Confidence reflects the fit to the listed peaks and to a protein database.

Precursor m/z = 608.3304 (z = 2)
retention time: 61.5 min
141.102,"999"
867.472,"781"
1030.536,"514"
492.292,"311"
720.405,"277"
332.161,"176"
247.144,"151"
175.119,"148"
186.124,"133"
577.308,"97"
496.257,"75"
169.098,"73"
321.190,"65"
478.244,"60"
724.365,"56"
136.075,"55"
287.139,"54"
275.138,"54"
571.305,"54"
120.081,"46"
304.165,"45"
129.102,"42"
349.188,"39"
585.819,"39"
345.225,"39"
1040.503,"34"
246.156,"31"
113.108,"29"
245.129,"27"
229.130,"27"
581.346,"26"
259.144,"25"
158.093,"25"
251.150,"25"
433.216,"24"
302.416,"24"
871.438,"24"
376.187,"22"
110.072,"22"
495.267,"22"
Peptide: K[Carbamidomethyl]YFIDFVAR
Certainty: 80%
Could also be: [Carbamidomethyl]-KYFIDFVAR, 10%
Organism: Homo sapiens
Neutral mass: 1214.646 Da
Explained peaks for the leading candidate:
141.102,"999" "none"
867.472,"781" "y7"
1030.536,"514" "y8"
492.292,"311" "y4"
720.405,"277" "y6"
332.161,"176" "b2-NH3"
247.144,"151" "int FV"
175.119,"148" "y1"
186.124,"133" "none"
577.308,"97" "none"
496.257,"75" "b3"
169.098,"73" "none"
321.190,"65" "a2"
478.244,"60" "b3-H2O"
724.365,"56" "b5"
136.075,"55" "imm(Y)"
287.139,"54" "none"
275.138,"54" "none"
571.305,"54" "none"
120.081,"46" "imm(F)"
304.165,"45" "y5²⁺"
129.102,"42" "none"
349.188,"39" "b2"
585.819,"39" "none"
345.225,"39" "y3"
1040.503,"34" "none"
246.156,"31" "y2"
113.108,"29" "none"
245.129,"27" "none"
229.130,"27" "y2-NH3"
581.346,"26" "none"
259.144,"25" "none"
158.093,"25" "y1-NH3"
251.150,"25" "none"
433.216,"24" "none"
302.416,"24" "none"
871.438,"24" "b6"
376.187,"22" "int FID"
110.072,"22" "none"
495.267,"22" "none"

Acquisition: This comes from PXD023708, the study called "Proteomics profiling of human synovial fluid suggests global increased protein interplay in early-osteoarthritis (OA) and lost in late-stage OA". Source species: Homo sapiens. Sample details: material: synovial fluid; clinical group: knee osteoarthritis. Proteins were proteolysed with trypsin. Instrument used: Q Exactive HF-X. Fragmentation used: HCD.